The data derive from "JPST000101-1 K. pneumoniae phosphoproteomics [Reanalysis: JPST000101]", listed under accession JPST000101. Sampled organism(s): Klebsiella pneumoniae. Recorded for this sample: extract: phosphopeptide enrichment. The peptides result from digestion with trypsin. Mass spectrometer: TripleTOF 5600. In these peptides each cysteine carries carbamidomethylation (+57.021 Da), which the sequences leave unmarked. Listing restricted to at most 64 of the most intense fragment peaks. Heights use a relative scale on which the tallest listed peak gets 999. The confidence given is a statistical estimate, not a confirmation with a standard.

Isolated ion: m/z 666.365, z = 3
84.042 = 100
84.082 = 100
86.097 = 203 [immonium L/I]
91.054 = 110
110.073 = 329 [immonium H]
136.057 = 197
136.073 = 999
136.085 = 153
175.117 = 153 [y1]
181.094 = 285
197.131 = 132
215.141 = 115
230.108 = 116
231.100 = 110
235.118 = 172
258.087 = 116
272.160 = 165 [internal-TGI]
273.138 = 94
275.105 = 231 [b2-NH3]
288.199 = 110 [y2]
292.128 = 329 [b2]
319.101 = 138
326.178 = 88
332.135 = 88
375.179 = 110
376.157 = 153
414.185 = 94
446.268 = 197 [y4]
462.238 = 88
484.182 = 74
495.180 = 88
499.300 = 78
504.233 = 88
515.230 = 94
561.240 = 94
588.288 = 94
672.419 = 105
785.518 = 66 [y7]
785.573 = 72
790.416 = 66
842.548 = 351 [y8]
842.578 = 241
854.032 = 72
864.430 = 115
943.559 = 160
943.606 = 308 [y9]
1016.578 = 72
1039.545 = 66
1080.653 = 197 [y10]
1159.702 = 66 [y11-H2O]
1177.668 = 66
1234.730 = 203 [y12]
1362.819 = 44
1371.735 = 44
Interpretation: YQLTEQGPHTGIIIASLR (99%)
PTMs: none
Bond coverage: 9 of 17
Organism: Klebsiella pneumoniae
Precursor neutral mass: 1996.073 Da